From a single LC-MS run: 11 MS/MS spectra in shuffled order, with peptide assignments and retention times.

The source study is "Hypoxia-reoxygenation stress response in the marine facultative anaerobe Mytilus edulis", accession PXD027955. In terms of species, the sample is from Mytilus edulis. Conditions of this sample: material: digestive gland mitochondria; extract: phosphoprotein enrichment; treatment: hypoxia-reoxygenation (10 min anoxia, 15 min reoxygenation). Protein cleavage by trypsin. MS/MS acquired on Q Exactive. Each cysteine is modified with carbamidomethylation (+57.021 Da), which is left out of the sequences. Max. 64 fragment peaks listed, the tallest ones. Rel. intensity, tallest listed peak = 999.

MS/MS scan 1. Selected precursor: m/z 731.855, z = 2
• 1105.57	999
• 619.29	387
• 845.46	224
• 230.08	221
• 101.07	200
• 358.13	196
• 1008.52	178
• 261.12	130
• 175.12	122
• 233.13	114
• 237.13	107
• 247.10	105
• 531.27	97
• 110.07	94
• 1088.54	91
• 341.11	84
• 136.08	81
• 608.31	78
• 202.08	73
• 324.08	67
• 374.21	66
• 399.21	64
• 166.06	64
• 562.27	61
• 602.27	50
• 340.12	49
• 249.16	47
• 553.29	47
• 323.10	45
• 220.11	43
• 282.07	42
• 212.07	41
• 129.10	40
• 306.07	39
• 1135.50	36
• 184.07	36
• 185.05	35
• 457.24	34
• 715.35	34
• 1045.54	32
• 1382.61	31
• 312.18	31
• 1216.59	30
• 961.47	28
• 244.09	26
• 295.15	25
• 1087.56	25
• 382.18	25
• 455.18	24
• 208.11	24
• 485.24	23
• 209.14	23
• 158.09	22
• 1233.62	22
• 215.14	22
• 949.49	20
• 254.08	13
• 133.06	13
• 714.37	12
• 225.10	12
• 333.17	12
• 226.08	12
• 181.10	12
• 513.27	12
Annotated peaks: 175.12 [y1] | 312.18 [y2] | 399.21 [y3] | 562.27 [y4] | 619.29 [y5] | 845.46 [y7] | 1008.52 [y8] | 1105.57 [y9] | 553.29 [y9²⁺] | 1233.62 [y10] | 230.08 [b2] | 358.13 [b3] | 455.18 [b4] | 158.09 [y1-NH3] | 295.15 [y2-NH3] | 382.18 [y3-NH3] | 602.27 [y5-NH3] | 714.37 [y6-H2O] | 715.35 [y6-NH3] | 1087.56 [y9-H2O] | 1088.54 [y9-NH3] | 1216.59 [y10-NH3] | 608.31 [y10-H2O²⁺] | 212.07 [b2-H2O] | 340.12 [b3-H2O] | 341.11 [b3-NH3] | 202.08 [a2] | 225.10 [SH internal] | 233.13 [PY-CO internal] | 244.09 [DQ internal] | 261.12 [PY internal] | 374.21 [PYI internal] | 101.07 [Q immonium] | 110.07 [H immonium] | 136.08 [Y immonium]
Peptide matches:
1) NDQPYILGYSHR, very strong, 99%
Recorded at 63.5 min

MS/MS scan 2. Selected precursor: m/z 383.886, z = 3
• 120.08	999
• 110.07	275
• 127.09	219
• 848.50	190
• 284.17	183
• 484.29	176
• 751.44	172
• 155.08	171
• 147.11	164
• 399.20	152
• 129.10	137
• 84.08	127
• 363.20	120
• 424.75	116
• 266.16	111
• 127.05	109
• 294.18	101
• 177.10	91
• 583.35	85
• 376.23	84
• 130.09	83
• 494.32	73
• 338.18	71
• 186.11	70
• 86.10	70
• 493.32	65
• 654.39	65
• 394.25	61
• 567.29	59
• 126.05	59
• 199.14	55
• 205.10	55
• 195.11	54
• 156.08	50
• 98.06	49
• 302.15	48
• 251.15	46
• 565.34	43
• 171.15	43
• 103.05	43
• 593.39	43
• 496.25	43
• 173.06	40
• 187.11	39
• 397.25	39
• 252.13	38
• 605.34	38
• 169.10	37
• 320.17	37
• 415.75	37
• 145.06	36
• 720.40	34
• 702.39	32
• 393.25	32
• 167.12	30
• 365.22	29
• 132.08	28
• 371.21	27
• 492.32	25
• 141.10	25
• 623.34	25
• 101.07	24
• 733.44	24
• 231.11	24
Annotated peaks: 147.11 [y1] | 284.17 [y2] | 397.25 [y3] | 484.29 [y4] | 583.35 [y5] | 654.39 [y6] | 751.44 [y7] | 376.23 [y7²⁺] | 848.50 [y8] | 424.75 [y8²⁺] | 205.10 [b2] | 302.15 [b3] | 399.20 [b4] | 496.25 [b5] | 567.29 [b6] | 129.10 [y1-H2O] | 130.09 [y1-NH3] | 266.16 [y2-H2O] | 733.44 [y7-H2O] | 415.75 [y8-H2O²⁺] | 177.10 [a2] | 371.21 [a4] | 127.09 [GP-CO internal] | 141.10 [PA-CO internal] | 155.08 [GP internal] | 167.12 [PP-CO internal] | 169.10 [PA internal] | 187.11 [VS internal] | 195.11 [PP internal] | 251.15 [LH internal] | 252.13 [GPP internal] | 320.17 [SLH-H2O internal] | 338.18 [SLH internal] | 363.20 [PPPA internal] | 365.22 [PPAV internal] | 565.34 [PPAVSL internal] | 605.34 [PAVSLH internal] | 84.08 [K-NH3 immonium] | 86.10 [L/I immonium] | 110.07 [H immonium] | 120.08 [F immonium]
Peptide matches:
1) FGPPPAVSLHK, very strong, 99%
Recorded at 53.9 min

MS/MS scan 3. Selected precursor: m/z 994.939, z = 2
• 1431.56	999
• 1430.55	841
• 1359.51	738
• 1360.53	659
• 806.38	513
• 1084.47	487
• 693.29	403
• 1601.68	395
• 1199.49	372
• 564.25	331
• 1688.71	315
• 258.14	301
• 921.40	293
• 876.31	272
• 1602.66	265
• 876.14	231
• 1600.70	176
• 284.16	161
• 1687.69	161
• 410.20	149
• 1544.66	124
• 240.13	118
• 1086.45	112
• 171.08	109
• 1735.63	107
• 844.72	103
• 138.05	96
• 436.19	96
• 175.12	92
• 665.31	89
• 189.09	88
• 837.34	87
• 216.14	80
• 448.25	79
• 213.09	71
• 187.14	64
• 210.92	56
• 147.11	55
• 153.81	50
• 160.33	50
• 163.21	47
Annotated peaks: 175.12 [y1] | 436.19 [y3] | 564.25 [y4] | 693.29 [y5] | 806.38 [y6] | 921.40 [y7] | 1084.47 [y8] | 1199.49 [y9] | 1359.51 [y10] | 1430.55 [y11] | 1687.69 [y14] | 189.09 [b2] | 171.08 [b2-H2O] | 284.16 [b3-H2O] | 240.13 [LSG-H2O internal] | 258.14 [LSG internal] | 1431.56 [y11 isotope] | 1688.71 [y14 isotope]
Peptide matches:
1) STLSGLACDYDIEQCTR, very strong, 99%
Recorded at 91.7 min

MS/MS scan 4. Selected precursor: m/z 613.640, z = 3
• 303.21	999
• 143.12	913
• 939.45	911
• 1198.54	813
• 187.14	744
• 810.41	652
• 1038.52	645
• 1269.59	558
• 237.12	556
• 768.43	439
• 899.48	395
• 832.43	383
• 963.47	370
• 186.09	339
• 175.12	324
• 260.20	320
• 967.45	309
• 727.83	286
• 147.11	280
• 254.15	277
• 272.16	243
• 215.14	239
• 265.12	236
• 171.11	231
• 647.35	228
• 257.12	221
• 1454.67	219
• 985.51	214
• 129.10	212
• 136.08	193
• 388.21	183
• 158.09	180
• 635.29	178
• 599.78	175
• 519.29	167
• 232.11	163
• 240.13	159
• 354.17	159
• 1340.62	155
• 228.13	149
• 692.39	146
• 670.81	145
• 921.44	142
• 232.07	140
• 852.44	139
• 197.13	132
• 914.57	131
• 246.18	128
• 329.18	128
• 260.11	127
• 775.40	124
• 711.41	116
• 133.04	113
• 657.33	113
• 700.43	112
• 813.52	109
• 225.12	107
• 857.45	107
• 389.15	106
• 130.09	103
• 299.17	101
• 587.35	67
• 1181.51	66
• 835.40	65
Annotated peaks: 175.12 [y1] | 303.21 [y2] | 519.29 [y4] | 647.35 [y5] | 810.41 [y6] | 939.45 [y7] | 1038.52 [y8] | 1198.54 [y9] | 599.78 [y9²⁺] | 1269.59 [y10] | 635.29 [y10²⁺] | 1340.62 [y11] | 670.81 [y11²⁺] | 1454.67 [y12] | 727.83 [y12²⁺] | 171.11 [b2] | 272.16 [b3] | 158.09 [y1-NH3] | 921.44 [y7-H2O] | 1181.51 [y9-NH3] | 254.15 [b3-H2O] | 143.12 [a2] | 186.09 [NA internal] | 187.14 [IT-CO internal] | 197.13 [IT-H2O internal] | 215.14 [IT internal] | 228.13 [IN internal] | 232.07 [AC internal] | 232.11 [CV-CO internal] | 257.12 [NAA internal] | 260.11 [CV internal] | 299.17 [INA internal] | 329.18 [TIN internal] | 389.15 [CVE internal] | 133.04 [C(cam) immonium] | 136.08 [Y immonium]
Peptide matches:
1) GITINAACVEYQTDKR, very strong, 99%
Recorded at 68.7 min

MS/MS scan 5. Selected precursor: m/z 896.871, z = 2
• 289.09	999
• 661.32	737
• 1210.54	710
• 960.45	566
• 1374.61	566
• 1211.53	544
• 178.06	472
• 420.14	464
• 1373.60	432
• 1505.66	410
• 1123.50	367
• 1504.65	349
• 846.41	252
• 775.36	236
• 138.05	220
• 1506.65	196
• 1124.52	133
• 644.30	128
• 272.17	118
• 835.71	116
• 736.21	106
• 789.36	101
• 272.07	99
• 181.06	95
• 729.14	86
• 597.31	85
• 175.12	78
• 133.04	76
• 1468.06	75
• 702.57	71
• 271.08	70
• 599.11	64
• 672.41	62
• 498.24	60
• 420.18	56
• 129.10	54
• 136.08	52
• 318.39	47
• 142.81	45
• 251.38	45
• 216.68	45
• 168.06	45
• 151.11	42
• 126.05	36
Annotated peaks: 175.12 [y1] | 661.32 [y6] | 775.36 [y7] | 846.41 [y8] | 960.45 [y9] | 1123.50 [y10] | 1210.54 [y11] | 1373.60 [y12] | 1504.65 [y13] | 289.09 [b2] | 420.14 [b3] | 644.30 [y6-NH3] | 271.08 [b2-H2O] | 272.07 [b2-NH3] | 133.04 [a1] | 136.08 [Y immonium] | 1374.61 [y12 isotope] | 1505.66 [y13 isotope]
Peptide matches:
1) CQMYSYNANPSSNTR, very strong, 99%
Recorded at 48.0 min

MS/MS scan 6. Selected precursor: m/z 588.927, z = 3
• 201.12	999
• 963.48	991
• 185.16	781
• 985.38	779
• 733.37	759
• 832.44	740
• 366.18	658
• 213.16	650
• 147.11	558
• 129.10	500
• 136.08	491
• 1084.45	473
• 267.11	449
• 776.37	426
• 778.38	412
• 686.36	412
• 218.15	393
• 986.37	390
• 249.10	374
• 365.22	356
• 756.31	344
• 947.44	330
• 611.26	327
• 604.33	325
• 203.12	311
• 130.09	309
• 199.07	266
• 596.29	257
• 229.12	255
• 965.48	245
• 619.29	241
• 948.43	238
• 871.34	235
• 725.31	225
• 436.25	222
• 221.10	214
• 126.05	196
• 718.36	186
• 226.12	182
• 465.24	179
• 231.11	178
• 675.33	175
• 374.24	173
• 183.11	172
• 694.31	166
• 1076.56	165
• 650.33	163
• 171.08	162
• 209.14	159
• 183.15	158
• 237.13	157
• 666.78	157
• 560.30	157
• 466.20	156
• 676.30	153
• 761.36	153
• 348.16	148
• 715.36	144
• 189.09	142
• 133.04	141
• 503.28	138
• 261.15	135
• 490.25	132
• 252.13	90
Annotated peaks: 147.11 [y1] | 218.15 [y2] | 365.22 [y3] | 183.11 [y3²⁺] | 436.25 [y4] | 596.29 [y5] | 756.31 [y6] | 871.34 [y7] | 985.38 [y8] | 1084.45 [y9] | 611.26 [y10²⁺] | 725.31 [y12²⁺] | 129.10 [y1-H2O] | 130.09 [y1-NH3] | 201.12 [y2-NH3] | 666.78 [y11-H2O²⁺] | 199.07 [b2-H2O] | 189.09 [a2] | 348.16 [VEH-H2O internal] | 366.18 [VEH internal] | 465.24 [VVEH internal] | 466.20 [HVND internal] | 133.04 [C(cam) immonium]
Peptide matches:
1) ESVVEHVNDCCAFAK, very strong, 99%
Likely also present: VLMVETENIK (2+, m/z 588.32): 213.16 [b2] | 374.24 [y3] | 503.28 [y4] | 604.33 [y5] | 733.37 [y6] | 832.44 [y7] | 963.48 [y8] | 1076.56 [y9]
Recorded at 66.6 min

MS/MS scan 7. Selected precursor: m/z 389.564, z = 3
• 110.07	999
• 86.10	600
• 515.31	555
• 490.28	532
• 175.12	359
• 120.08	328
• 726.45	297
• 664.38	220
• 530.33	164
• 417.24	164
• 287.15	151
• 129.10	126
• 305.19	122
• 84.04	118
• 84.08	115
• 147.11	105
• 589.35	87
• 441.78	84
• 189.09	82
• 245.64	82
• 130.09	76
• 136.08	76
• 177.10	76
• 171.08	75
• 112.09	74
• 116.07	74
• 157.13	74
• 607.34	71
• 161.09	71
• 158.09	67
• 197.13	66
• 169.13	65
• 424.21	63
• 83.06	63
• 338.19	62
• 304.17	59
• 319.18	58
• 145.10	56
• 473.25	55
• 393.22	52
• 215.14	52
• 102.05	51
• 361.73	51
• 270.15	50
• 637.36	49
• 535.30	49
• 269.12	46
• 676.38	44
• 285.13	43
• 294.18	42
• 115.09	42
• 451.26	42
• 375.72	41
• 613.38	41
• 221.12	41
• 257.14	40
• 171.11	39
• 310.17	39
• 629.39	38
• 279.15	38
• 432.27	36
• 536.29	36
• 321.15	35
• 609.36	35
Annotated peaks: 175.12 [y1] | 417.24 [y3] | 530.33 [y4] | 629.39 [y5] | 726.45 [y6] | 441.78 [y7²⁺] | 515.31 [y8²⁺] | 285.13 [b2] | 221.12 [b3²⁺] | 637.36 [b5] | 319.18 [b5²⁺] | 375.72 [b6²⁺] | 432.27 [b7²⁺] | 158.09 [y1-NH3] | 424.21 [b3-NH3] | 310.17 [b5-H2O²⁺] | 257.14 [a2] | 609.36 [a5] | 169.13 [PV-CO internal] | 197.13 [PV internal] | 304.17 [FR internal] | 84.04 [E-H2O immonium] | 86.10 [L/I immonium] | 102.05 [E immonium] | 110.07 [H immonium] | 112.09 [R-NH3 immonium] | 120.08 [F immonium]
Peptide matches:
1) HFRPVILER, very strong, 99%
Recorded at 43.9 min

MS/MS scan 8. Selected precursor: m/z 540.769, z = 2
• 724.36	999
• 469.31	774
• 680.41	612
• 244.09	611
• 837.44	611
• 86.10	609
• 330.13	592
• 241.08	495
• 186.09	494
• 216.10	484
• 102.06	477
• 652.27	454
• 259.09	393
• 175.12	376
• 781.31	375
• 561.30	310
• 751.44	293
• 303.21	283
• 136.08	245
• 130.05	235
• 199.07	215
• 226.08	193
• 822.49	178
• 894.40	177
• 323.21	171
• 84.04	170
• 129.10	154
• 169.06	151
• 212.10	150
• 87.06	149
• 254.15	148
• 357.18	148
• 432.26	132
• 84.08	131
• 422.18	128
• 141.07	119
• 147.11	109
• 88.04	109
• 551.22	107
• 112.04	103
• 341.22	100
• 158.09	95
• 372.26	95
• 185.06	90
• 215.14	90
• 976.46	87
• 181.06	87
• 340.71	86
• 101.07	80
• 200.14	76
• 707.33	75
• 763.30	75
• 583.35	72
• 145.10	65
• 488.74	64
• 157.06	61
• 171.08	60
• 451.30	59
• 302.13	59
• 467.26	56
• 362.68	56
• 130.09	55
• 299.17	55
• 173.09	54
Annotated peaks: 175.12 [y1] | 303.21 [y2] | 432.26 [y3] | 561.30 [y4] | 724.36 [y5] | 362.68 [y5²⁺] | 837.44 [y6] | 244.09 [b2] | 357.18 [b3] | 158.09 [y1-NH3] | 707.33 [y5-NH3] | 226.08 [b2-H2O] | 87.06 [a1] | 216.10 [a2] | 84.04 [E-H2O immonium] | 84.08 [K-NH3 immonium] | 86.10 [L/I immonium] | 102.06 [E immonium] | 136.08 [Y immonium]
Peptide matches:
1) NEIYEEKR, very strong, 99%
Recorded at 20.3 min

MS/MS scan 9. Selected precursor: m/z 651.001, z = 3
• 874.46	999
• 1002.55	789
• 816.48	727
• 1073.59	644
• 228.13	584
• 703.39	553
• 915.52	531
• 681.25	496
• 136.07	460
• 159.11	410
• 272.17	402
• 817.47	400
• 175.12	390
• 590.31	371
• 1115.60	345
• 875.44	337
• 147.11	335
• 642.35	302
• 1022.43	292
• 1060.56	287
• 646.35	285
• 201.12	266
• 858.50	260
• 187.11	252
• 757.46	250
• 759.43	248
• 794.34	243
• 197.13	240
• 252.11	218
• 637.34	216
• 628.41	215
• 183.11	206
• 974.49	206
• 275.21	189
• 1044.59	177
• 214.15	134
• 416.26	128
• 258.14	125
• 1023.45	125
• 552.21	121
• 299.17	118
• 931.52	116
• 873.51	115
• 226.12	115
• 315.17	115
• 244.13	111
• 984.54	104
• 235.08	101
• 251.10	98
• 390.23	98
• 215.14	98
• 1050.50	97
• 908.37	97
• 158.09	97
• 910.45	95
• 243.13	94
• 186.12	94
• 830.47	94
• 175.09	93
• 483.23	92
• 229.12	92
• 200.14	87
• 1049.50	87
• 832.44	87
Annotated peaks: 147.11 [y1] | 275.21 [y2] | 390.23 [y3] | 590.31 [y5] | 703.39 [y6] | 816.48 [y7] | 252.11 [b2] | 552.21 [b5] | 681.25 [b6] | 794.34 [b7] | 908.37 [b8] | 1022.43 [b9] | 187.11 [y3-NH3²⁺] | 910.45 [y16-NH3²⁺] | 235.08 [b2-NH3]
Peptide matches:
1) NHDGQELNNILIAEDKK, very strong, 99%
Likely also present: SVAGIGSEVQNLK (2+, m/z 651.36): 258.14 [b3] | 315.17 [b4] | 874.46 [y8] | 1115.60 [y11]
Recorded at 66.7 min

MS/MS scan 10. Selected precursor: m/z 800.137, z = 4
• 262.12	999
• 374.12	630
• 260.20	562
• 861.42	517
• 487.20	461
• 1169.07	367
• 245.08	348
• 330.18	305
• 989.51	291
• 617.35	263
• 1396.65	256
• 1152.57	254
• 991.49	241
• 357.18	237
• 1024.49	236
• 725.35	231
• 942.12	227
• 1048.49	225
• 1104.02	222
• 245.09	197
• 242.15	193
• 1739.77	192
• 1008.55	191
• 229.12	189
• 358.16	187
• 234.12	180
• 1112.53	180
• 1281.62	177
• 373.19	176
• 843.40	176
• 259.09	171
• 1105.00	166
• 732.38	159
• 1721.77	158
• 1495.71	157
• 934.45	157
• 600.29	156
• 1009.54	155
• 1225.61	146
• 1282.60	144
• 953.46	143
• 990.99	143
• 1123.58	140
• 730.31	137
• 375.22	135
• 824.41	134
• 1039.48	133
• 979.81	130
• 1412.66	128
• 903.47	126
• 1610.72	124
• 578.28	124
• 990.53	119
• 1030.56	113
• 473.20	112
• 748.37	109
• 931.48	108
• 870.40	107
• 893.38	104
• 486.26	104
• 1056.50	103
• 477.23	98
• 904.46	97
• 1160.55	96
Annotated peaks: 260.20 [y2] | 375.22 [y3] | 617.35 [y5] | 732.38 [y6] | 861.42 [y7] | 989.51 [y8] | 1152.57 [y9] | 1281.62 [y10] | 1396.65 [y11] | 1495.71 [y12] | 748.37 [y12²⁺] | 1610.72 [y13] | 1739.77 [y14] | 870.40 [y14²⁺] | 934.45 [y15²⁺] | 990.99 [y16²⁺] | 1048.49 [y17²⁺] | 1112.53 [y18²⁺] | 1225.61 [y20²⁺] | 262.12 [b2] | 1105.00 [b18²⁺] | 1169.07 [b19²⁺] | 486.26 [y4-H2O] | 1721.77 [y14-H2O] | 1039.48 [y17-H2O²⁺] | 1104.02 [y18-NH3²⁺] | 245.09 [b2-NH3] | 473.20 [b4-NH3] | 730.31 [b6-H2O] | 1160.55 [b19-NH3²⁺] | 1282.60 [b21-NH3²⁺] | 234.12 [a2] | 229.12 [ID internal] | 242.15 [LQ internal] | 245.08 [DE internal] | 259.09 [EE internal] | 357.18 [LQD internal] | 358.16 [IDE internal] | 374.12 [DEE internal] | 487.20 [IDEE internal] | 991.49 [y16²⁺ isotope]
Peptide matches:
1) FNIDEEILQDLKEDVDEYKEDLEDLK, very strong, 99%
Recorded at 150.1 min

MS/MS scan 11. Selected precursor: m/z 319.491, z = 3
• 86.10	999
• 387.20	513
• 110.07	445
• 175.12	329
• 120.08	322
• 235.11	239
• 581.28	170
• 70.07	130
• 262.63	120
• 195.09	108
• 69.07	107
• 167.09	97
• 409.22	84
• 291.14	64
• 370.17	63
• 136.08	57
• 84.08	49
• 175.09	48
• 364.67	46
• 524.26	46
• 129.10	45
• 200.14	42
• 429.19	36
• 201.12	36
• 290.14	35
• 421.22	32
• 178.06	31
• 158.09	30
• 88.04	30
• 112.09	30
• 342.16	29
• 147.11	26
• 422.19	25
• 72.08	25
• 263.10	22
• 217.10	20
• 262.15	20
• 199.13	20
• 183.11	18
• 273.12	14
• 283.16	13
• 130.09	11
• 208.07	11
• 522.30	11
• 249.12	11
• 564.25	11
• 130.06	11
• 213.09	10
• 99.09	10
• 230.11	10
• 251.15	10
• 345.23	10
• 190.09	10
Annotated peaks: 175.12 [y1] | 290.14 [y2] | 387.20 [y3] | 524.26 [y4] | 262.63 [y4²⁺] | 581.28 [y5] | 291.14 [y5²⁺] | 364.67 [y6²⁺] | 422.19 [y7²⁺] | 158.09 [y1-NH3] | 273.12 [y2-NH3] | 370.17 [y3-NH3] | 564.25 [y5-NH3] | 201.12 [a2] | 167.09 [GH-CO internal] | 195.09 [GH internal] | 213.09 [PD internal] | 235.11 [DF-CO internal] | 263.10 [DF internal] | 342.16 [FGH internal] | 70.07 [P immonium] | 86.10 [L/I immonium] | 88.04 [D immonium] | 110.07 [H immonium] | 112.09 [R-NH3 immonium] | 120.08 [F immonium]
Peptide matches:
1) IDFGHPDR, very strong, 99%
Recorded at 43.1 min